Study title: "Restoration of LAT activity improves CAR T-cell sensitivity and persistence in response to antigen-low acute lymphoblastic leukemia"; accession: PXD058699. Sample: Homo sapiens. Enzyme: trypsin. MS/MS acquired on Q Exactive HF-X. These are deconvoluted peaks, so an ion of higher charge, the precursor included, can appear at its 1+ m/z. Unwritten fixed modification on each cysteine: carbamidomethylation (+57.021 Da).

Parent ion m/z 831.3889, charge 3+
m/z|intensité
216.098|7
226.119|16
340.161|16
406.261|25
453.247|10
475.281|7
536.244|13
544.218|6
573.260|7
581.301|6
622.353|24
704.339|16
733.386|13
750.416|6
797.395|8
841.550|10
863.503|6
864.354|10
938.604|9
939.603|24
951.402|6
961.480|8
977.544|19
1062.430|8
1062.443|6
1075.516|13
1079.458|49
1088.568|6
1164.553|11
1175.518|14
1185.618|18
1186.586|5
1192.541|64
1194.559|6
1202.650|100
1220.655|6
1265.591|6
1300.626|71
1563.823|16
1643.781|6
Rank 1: K[Label:2H(4)]ENCPACSQLPQNIQFS[Phospho]PSAK[Label:2H(4)], probability 0.99
Modified residues: a SILAC label on K1, phosphorylation on S17 and a SILAC label on K21
Calculated mass: 2491.1477 Da
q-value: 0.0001
Source protein: NEDD8-activating enzyme E1 catalytic subunit (UBA3, Q8TBC4)
Location: 361-381
Precursor neutral mass: 2491.145 Da
Order taken from the database: K1-C4, P5-A6, C7-S8, P11-Q12, I14-F16, P18-K21
Marked peaks: [(216.098, "internal SQ"), (226.119, "internal PQ"), (340.161, "internal PQN"), (406.261, "y4"), (453.247, "internal LPQN"), (475.281, "y5-98"), (536.244, "b4"), (544.218, "internal PACSQ"), (573.260, "y5"), (622.353, "y6-98"), (704.339, "b6"), (750.416, "y7-98"), (951.402, "b8"), (961.480, "y8"), (977.544, "y9-98"), (1062.430, "b9-17"), (1075.516, "y9"), (1079.458, "b9"), (1164.553, "a10"), (1175.518, "b10-17"), (1192.541, "b10"), (1202.650, "y11-98"), (1300.626, "y11")]